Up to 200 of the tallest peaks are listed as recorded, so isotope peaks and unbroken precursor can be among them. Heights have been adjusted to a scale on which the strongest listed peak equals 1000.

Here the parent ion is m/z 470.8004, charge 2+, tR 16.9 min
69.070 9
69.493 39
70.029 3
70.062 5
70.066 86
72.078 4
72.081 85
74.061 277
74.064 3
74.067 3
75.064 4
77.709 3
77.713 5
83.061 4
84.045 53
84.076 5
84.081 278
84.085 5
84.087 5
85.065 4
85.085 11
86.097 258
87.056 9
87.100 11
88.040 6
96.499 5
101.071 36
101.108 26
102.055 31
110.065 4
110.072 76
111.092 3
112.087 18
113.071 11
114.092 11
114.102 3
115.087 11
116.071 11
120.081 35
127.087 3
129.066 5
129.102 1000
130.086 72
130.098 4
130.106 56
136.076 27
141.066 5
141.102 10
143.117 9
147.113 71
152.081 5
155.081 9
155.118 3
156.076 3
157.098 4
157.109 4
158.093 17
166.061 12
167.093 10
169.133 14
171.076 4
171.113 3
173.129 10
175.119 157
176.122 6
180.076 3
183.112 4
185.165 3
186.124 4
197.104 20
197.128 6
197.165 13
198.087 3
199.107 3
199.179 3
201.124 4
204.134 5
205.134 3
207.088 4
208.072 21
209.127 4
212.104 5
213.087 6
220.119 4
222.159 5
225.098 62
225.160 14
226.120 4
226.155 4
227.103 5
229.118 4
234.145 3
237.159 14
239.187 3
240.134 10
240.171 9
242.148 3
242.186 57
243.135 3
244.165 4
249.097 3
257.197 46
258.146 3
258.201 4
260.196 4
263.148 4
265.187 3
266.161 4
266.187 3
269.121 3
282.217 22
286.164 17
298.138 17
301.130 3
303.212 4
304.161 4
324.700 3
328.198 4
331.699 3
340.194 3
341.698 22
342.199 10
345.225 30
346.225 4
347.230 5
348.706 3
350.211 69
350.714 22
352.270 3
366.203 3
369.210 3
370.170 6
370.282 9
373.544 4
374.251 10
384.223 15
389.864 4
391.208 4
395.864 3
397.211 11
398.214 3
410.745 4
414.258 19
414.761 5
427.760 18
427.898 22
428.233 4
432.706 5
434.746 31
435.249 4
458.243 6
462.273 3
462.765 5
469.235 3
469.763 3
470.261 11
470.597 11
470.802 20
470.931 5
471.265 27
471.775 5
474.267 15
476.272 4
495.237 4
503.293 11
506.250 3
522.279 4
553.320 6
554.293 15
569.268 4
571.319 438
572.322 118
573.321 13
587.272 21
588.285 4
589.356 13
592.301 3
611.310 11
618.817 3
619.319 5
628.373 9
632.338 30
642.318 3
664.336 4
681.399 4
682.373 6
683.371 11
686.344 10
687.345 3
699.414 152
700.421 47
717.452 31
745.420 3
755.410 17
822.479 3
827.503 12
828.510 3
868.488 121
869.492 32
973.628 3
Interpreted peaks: 70.07: imm(P), 72.08: imm(V), 84.05: imm(E-H2O), 84.08: imm(K-NH3), 86.10: imm(L/I), 87.10: imm(L/I) M+1, 101.11: imm(K), 102.06: imm(E), 112.09: imm(R-NH3), 157.11: y1-H2O, 158.09: y1-NH3, 175.12: y1, 176.12: y1 M+1, 225.16: b2-NH3, 242.19: b2, 286.16: y5++, 298.14: PEA internal, 328.20: y3-NH3, 341.70: y6-NH3++, 342.20: y6-NH3++ M+1, 345.23: y3, 346.23: y3 M+1, 350.21: y6++, 350.71: y6++ M+1, 352.27: b3-H2O, 370.28: b3, 397.21: PEAV internal, 398.21: PEAV internal M+1, 414.26: y7++, 414.76: y7++ M+1, 470.80: parent++, 474.27: y4, 554.29: y5-NH3, 571.32: y5, 572.32: y5 M+1, 573.32: y5 M+2, 681.40: y6-H2O, 699.41: y6, 700.42: y6 M+1, 827.50: y7, 828.51: y7 M+1
Top candidate: LKKPEAVR (confidence 0.99)
Elemental formula: C42H77N13O11
Calculated mass: 939.5866 Da
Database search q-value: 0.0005
Precursor neutral mass: 939.586 Da
Order not fixed by the main ion series: A6-V7

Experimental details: Material from Homo sapiens was analysed. Conditions of this sample: strain: RT-112; material: cultured cells; genotype: empty vector control; health: urothelial carcinoma; medium: DMEM GlutaMAX with 10% fetal calf serum. Enzymatic digestion was performed using trypsin. Spectra from Q Exactive, fragmentation method HCD.